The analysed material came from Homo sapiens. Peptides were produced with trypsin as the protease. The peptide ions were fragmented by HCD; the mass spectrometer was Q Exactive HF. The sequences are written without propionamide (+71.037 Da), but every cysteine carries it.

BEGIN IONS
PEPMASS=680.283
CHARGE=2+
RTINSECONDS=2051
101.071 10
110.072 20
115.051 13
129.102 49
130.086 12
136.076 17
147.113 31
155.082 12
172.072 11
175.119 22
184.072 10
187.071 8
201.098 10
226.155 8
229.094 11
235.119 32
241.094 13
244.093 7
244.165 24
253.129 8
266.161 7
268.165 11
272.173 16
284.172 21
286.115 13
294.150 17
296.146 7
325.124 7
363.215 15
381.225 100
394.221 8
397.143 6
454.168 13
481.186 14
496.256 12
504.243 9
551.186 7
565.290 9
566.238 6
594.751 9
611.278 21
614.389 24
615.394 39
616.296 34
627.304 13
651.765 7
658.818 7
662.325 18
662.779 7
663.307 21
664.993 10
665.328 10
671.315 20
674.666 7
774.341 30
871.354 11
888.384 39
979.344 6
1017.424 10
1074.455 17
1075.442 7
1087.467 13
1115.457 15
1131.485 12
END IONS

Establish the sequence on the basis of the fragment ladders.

A neutral mass of 1358.551 Da follows from the precursor at m/z 680.283 with charge 2+.

y-ion ladder, read starting at the C-terminus, from H2O plus a proton (19.018):
y1 147.113: +128.095 = K
y2 284.172: +137.059 = H
y3 381.225: +97.053 = P
y4 496.256: +115.031 = D
y5 611.278: +115.022 = D
y6 774.341: +163.063 = Y
y7 888.384: +114.043 = N
y8 1017.424: +129.040 = E
y9 1074.455: +57.031 = G
y10 1131.485: +57.030 = G
Step from the final y ion to the whole peptide (MH+): 228.07 = a gap that could be M + P, or N + N

b series, reading in from the N-terminus, initial value a proton (1.007):
b ion 115.051: +114.044 = possibly N, or G + G
b ion 172.072: +57.021 = G
b ion 229.094: +57.022 = G
b ion 286.115: +57.021 = G
b ion 979.344: +693.229 = an unassigned stretch
Beyond the last b ion, up to the whole peptide (MH+, less water): 362.20 = an unassigned stretch

Combined: <gap 114.044>GGGGENYDDPHK. These steps give only the mass of each gap.

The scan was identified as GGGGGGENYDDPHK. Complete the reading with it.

GG accounts for the 114.044 gap (calc. 114.043).
Peptide mass: 1358.549 Da (calculated).

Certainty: secure, 99%
Interpreted peaks:
147.113,y1+
284.172,y2+
381.225,y3+
496.256,y4+
611.278,y5+
774.341,y6+
888.384,y7+
1017.424,y8+
1074.455,y9+
1131.485,y10+
566.238,y10++
594.751,y11++
651.765,y13++
115.051,b2+
172.072,b3+
229.094,b4+
286.115,b5+
979.344,b11+
129.102,y1-H2O+
130.086,y1-NH3+
266.161,y2-H2O+
363.215,y3-H2O+
871.354,y7-NH3+
325.124,b6-H2O+
454.168,b7-H2O+
201.098,a4+
187.071,int. GE
235.119,int. PH
244.093,int. EN
110.072,Imm-H
136.076,Imm-Y